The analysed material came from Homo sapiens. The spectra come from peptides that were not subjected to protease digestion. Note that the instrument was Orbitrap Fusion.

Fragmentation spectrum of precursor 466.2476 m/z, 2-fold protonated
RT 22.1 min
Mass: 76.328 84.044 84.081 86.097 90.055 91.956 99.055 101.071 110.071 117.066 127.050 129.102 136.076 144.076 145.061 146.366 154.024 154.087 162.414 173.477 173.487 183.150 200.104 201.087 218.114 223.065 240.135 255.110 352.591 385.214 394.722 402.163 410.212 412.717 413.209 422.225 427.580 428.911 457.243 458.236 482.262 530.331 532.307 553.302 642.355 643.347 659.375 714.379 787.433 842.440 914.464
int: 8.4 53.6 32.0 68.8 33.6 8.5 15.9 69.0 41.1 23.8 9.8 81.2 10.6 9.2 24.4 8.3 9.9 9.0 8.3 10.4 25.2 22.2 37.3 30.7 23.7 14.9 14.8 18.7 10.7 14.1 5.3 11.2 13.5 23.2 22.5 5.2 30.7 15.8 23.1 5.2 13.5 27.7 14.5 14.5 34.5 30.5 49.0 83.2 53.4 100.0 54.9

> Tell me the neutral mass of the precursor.
Applying (m/z − 1.00728) × 2 yields 930.481 Da.

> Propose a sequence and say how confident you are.
- GSQEKLAQA (confidence 99%)

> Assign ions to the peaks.
84.044 [Imm-E-H2O]; 84.081 [Imm-K-NH3]; 86.097 [Imm-L/I]; 90.055 [y1]; 101.071 [Imm-Q]; 117.066 [a2]; 127.050 [b2-H2O]; 145.061 [b2]; 200.104 [y2-H2O]; 201.087 [y2-NH3]; 218.114 [y2]; 255.110 [b3-H2O]; 385.214 [y4-NH3]; 402.163 [b4]; 412.717 [b8-H2O^2]; 413.209 [b8-NH3^2]; 457.243 [prec-H2O^2]; 530.331 [y5]; 643.347 [b6]; 659.375 [y6]; 714.379 [b7]; 787.433 [y7]; 842.440 [b8]

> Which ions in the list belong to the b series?
b2, b4, b6, b7 and b8.

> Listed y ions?
y1, y2, y5, y6 and y7.

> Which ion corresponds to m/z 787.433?
For m/z 787.433, the assignment is y7: the last 7 residues (QEKLAQA), charge 1+.

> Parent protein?
Talin-1 (TLN1, Q9Y490), residues 2039 to 2047.